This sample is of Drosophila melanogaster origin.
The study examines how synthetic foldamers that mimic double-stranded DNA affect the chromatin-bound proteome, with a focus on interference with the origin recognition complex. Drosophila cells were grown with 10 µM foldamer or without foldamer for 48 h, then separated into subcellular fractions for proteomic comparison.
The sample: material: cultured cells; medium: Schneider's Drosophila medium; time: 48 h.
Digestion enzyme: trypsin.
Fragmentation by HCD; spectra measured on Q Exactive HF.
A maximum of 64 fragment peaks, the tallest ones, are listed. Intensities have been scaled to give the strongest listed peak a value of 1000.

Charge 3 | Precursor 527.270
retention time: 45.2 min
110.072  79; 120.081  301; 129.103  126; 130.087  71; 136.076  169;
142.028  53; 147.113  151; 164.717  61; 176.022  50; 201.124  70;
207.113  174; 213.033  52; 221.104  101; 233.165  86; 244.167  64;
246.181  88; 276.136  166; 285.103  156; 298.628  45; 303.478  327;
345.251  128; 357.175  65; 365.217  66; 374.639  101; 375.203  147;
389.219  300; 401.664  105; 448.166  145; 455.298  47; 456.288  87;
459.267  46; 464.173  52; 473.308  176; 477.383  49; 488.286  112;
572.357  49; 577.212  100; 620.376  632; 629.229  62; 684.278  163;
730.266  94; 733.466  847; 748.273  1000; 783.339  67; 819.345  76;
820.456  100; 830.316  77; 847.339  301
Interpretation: M(ox)HYENGVLFQVVK - 99%
Modified residues: oxidation on M1
Molecular formula: C72H110N18O20S
Calculated mass: 1578.7864 Da
Matched intensity: 79%
Backbone bonds with an ion: 10 of 12
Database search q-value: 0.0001
Species: Drosophila melanogaster
Identified fragments:
| m/z | ion |
|---|---|
| 147.113 | y1 |
| 246.181 | y2 |
| 345.251 | y3 |
| 473.308 | y4 |
| 620.376 | y5 |
| 733.466 | y6 |
| 285.103 | b2 |
| 448.166 | b3 |
| 577.212 | b4 |
| 748.273 | b6 |
| 374.639 | b6++ |
| 847.339 | b7 |
| 129.103 | y1-H2O |
| 130.087 | y1-NH3 |
| 455.298 | y4-H2O |
| 456.288 | y4-NH3 |
| 221.104 | b2-CH4SO |
| 684.278 | b6-CH4SO |
| 730.266 | b6-H2O |
| 783.339 | b7-CH4SO |
| 830.316 | b7-NH3 |
| 819.345 | a7 |
| 276.136 | FQ internal |
| 375.203 | FQV internal |
| 389.219 | LFQ internal |
| 488.286 | VLFQ internal |
| 110.072 | immonium H |
| 120.081 | immonium F |
| 136.076 | immonium Y |